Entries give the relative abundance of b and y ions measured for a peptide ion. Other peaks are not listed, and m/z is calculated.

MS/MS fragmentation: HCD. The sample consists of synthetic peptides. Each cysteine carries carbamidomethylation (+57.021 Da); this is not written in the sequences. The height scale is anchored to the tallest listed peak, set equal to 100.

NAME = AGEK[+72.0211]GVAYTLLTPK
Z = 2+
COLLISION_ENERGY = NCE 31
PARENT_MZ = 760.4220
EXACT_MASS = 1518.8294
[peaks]
  129.07; 31 (b2)
  147.11; 31 (y1)
  244.17; 100 (y2)
  258.11; 28 (b3)
  345.21; 64 (y3)
  458.22; 36 (b4)
  458.30; 14 (y4)
  475.23; 1 (b9++)
  515.25; 27 (b5)
  571.38; 11 (y5)
  588.32; 4 (b11++)
  614.31; 27 (b6)
  631.87; 11 (y11++)
  672.43; 25 (y6)
  685.35; 6 (b7)
  696.39; 1 (y12++)
  724.90; 1 (y13++)
  835.49; 31 (y7)
  848.41; 2 (b8)
  906.53; 79 (y8)
  949.46; 2 (b9)
  1005.60; 22 (y9)
  1062.55; 1 (b10)
  1062.62; 84 (y10)
  1175.63; 2 (b11)
  1262.74; 11 (y11)
  1276.68; 2 (b12)
  1391.78; 1 (y12)
  1448.80; 1 (y13)

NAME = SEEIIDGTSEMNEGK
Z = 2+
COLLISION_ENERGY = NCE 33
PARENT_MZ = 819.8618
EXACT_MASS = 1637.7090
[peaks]
  147.11; 18 (y1)
  204.13; 11 (y2)
  217.08; 65 (b2)
  333.18; 4 (y3)
  346.12; 100 (b3)
  447.22; 14 (y4)
  459.21; 24 (b4)
  578.26; 15 (y5)
  707.30; 6 (y6)
  776.35; 4 (y14++)
  794.33; 14 (y7)
  895.38; 7 (y8)
  952.40; 31 (y9)
  1067.43; 48 (y10)
  1180.52; 42 (y11)
  1293.60; 7 (y12)

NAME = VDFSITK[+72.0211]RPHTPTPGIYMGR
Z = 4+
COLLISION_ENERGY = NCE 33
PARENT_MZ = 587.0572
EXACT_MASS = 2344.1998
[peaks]
  175.12; 28 (y1)
  182.09; 1 (y3++)
  215.10; 25 (b2)
  232.14; 23 (y2)
  263.63; 11 (y4++)
  320.17; 1 (y5++)
  362.17; 4 (b3)
  363.18; 52 (y3)
  397.20; 28 (y7++)
  447.73; 1 (y8++)
  449.20; 4 (b4)
  496.26; 2 (y9++)
  510.28; 1 (b8++)
  518.28; 2 (b13+++)
  526.24; 100 (y4)
  562.29; 1 (b5)
  627.34; 10 (b10++)
  639.33; 12 (y5)
  662.02; 4 (y17+++)
  677.86; 11 (b11++)
  696.35; 34 (y6)
  705.36; 17 (b18+++)
  711.04; 7 (y18+++)
  726.39; 2 (b12++)
  741.89; 7 (y13++)
  749.38; 5 (y19+++)
  776.91; 20 (b13++)
  793.40; 51 (y7)
  841.94; 7 (y14++)
  853.95; 53 (b15++)
  892.47; 25 (y15++)
  894.45; 5 (y8)
  910.49; 8 (b16++)
  949.01; 10 (y16++)
  991.50; 36 (y9)
  992.53; 32 (y17++)
  1019.55; 8 (b8)
  1057.54; 2 (b18++)
  1092.55; 3 (y10)
  1253.66; 6 (b10)
  1326.66; 3 (y12)
  1354.71; 10 (b11)
  1552.81; 2 (b13)

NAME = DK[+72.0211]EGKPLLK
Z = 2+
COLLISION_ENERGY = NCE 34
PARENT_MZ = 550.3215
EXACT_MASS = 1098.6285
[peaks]
  147.11; 45 (y1)
  260.20; 25 (y2)
  316.15; 62 (b2)
  328.23; 1 (y6++)
  364.18; 2 (b6++)
  373.28; 5 (y3)
  392.75; 1 (y7++)
  420.73; 2 (b7++)
  445.19; 28 (b3)
  470.33; 78 (y4)
  477.27; 1 (b8++)
  492.81; 26 (y8++)
  502.21; 5 (b4)
  598.43; 6 (y5)
  630.31; 3 (b5)
  655.45; 63 (y6)
  727.36; 4 (b6)
  784.49; 100 (y7)
  840.45; 16 (b7)
  953.53; 12 (b8)
  984.61; 1 (y8)

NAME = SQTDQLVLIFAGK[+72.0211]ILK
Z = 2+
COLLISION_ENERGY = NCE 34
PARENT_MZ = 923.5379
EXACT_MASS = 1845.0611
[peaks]
  147.11; 23 (y1)
  216.10; 79 (b2)
  260.20; 16 (y2)
  317.15; 19 (b3)
  373.28; 17 (y3)
  560.23; 17 (b5)
  573.40; 18 (y4)
  630.42; 45 (y5)
  673.32; 18 (b6)
  701.46; 45 (y6)
  848.52; 87 (y7)
  961.61; 47 (y8)
  1074.69; 100 (y9)
  1173.76; 70 (y10)
  1286.84; 32 (y11)

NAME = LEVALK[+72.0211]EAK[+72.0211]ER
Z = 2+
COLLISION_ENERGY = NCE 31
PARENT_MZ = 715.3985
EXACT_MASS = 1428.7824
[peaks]
  175.12; 32 (y1)
  243.13; 100 (b2)
  304.16; 13 (y2)
  342.20; 25 (b3)
  413.24; 15 (b4)
  452.74; 9 (y6++)
  504.28; 14 (y3)
  509.28; 8 (y7++)
  526.32; 6 (b5)
  544.80; 2 (y8++)
  575.31; 22 (y4)
  594.34; 1 (y9++)
  704.36; 57 (y5)
  726.44; 2 (b6)
  904.47; 59 (y6)
  926.52; 1 (b8)
  1017.56; 49 (y7)
  1088.59; 52 (y8)
  1187.66; 21 (y9)
  1316.71; 1 (y10)

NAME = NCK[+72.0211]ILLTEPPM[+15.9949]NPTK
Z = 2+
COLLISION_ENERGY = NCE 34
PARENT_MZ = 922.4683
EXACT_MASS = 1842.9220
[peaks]
  147.11; 55 (y1)
  345.21; 22 (y3)
  800.40; 100 (y7)
  1030.49; 22 (y9)
  1256.66; 26 (y11)

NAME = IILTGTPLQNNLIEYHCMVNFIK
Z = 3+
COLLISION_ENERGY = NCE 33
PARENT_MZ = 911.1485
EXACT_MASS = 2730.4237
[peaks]
  147.11; 100 (y1)
  227.18; 88 (b2)
  260.20; 37 (y2)
  261.16; 75 (y4++)
  407.27; 28 (y3)
  521.31; 29 (y4)
  897.94; 23 (y14++)
  911.45; 17 (y7)
  1067.03; 23 (y17++)
  1211.57; 29 (y9)
  1340.61; 30 (y10)

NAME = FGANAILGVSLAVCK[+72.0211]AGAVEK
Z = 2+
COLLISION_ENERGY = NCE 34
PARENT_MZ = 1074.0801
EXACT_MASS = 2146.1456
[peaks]
  147.11; 18 (y1)
  205.10; 32 (b2)
  276.13; 38 (b3)
  276.16; 29 (y2)
  375.22; 18 (y3)
  390.18; 47 (b4)
  446.26; 15 (y4)
  461.21; 100 (b5)
  503.28; 78 (y5)
  574.32; 71 (y6)
  687.38; 13 (b7)
  744.40; 9 (b8)
  774.44; 46 (y7)
  843.47; 14 (b9)
  1460.78; 42 (y14)